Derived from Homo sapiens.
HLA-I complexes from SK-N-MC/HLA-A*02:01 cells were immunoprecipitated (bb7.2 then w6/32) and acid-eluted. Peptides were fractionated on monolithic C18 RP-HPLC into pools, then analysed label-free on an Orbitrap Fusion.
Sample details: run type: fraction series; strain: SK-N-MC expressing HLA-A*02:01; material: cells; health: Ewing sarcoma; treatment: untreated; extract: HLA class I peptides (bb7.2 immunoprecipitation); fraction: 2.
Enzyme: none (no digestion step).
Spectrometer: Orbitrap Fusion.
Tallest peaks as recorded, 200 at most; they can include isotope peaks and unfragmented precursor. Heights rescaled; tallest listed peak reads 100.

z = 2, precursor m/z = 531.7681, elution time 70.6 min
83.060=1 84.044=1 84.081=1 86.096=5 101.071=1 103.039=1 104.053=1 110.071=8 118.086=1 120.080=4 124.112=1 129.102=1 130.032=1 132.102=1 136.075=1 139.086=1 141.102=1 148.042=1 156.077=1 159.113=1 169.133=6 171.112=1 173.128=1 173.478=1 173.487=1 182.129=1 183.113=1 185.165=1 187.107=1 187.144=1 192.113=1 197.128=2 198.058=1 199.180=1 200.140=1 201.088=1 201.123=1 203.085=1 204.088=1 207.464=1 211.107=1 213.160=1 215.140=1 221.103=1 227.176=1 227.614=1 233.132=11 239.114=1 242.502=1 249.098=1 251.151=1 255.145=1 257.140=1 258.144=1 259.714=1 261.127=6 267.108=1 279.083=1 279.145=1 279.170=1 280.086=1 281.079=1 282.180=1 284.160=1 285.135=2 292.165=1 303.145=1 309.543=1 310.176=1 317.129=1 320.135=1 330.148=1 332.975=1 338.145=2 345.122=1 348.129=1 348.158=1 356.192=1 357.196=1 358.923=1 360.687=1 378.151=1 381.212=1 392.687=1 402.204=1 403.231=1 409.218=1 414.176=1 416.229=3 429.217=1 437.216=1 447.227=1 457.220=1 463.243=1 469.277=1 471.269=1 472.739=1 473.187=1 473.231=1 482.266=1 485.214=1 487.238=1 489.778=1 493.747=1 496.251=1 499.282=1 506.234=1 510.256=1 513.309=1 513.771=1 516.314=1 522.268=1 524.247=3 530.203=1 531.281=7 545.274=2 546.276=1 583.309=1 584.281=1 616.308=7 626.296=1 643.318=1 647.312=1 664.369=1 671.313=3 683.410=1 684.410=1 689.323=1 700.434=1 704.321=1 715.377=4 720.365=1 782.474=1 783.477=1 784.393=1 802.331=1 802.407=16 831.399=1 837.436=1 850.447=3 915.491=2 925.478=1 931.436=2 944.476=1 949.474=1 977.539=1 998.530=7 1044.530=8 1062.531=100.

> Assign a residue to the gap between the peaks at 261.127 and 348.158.
With a residue mass of 87.032, serine (S) matches the gap of 87.031.

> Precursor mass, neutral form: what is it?
(m/z − 1.00728) × 2 = 1061.522 Da.

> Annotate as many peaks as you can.
132.10 is y1, 279.17 is y2, 416.23 is y3, 545.27 is y4, 616.31 is y5, 715.38 is y6, 802.41 is y7, 915.49 is y8, 261.13 is b2, 348.16 is b3, 447.23 is b4, 647.31 is b6, 392.69 is b7++, 931.44 is b8, 784.39 is y7-H2O, 197.13 is b2-CH4SO, 284.16 is b3-CH4SO, 330.15 is b3-H2O, 429.22 is b4-H2O, 583.31 is b6-CH4SO, 720.37 is b7-CH4SO, 233.13 is a2, 1062.53 is precursor, 258.14 is int SVA, 320.14 is int AEH-H2O, 338.15 is int AEH, 414.18 is int EHF, 437.22 is int VAEH, 485.21 is int AEHF, 84.04 is Imm-E-H2O, 86.10 is Imm-L/I, 104.05 is Imm-M, 110.07 is Imm-H, 120.08 is Imm-F, 546.28 is y4 isotope

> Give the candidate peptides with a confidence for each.
M(ox)LSVAEHFL - almost certain

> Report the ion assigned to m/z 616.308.
m/z 616.308 corresponds to y5, i.e. the last 5 residues (AEHFL), charge 1+.

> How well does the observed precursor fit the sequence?
With a calculated m/z of 531.7681, the error comes to +0.1 ppm.